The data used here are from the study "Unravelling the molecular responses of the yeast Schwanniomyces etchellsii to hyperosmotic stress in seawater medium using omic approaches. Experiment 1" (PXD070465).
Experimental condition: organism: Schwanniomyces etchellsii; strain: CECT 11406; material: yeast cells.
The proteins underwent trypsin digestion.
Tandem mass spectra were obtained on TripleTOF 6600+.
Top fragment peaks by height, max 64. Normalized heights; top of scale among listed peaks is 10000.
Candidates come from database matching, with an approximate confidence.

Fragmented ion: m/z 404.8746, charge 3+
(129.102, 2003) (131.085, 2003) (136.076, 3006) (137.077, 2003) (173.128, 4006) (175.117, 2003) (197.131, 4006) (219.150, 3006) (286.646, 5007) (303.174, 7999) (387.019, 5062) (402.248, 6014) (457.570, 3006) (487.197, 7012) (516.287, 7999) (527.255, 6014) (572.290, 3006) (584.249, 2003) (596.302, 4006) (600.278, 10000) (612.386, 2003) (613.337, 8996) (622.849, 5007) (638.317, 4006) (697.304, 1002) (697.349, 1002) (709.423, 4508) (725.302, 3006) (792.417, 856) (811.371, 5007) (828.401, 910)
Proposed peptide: YGHEIPNVQR
Chance of being right: 0.99
Other contenders: none in contention
Mods: none
Formula: C53H81N17O16
Monoisotopic mass: 1211.6047 Da
Precursor error: -2.3 ppm
Matched intensity: 46%
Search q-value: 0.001
Neutral mass: 1211.602 Da
Interpreted peaks: 136.08: imm(Y), 175.12: y(1), 303.17: y(2), 402.25: y(3), 487.20: b(4), 516.29: y(4), 600.28: b(5), 613.34: y(5), 811.37: b(7)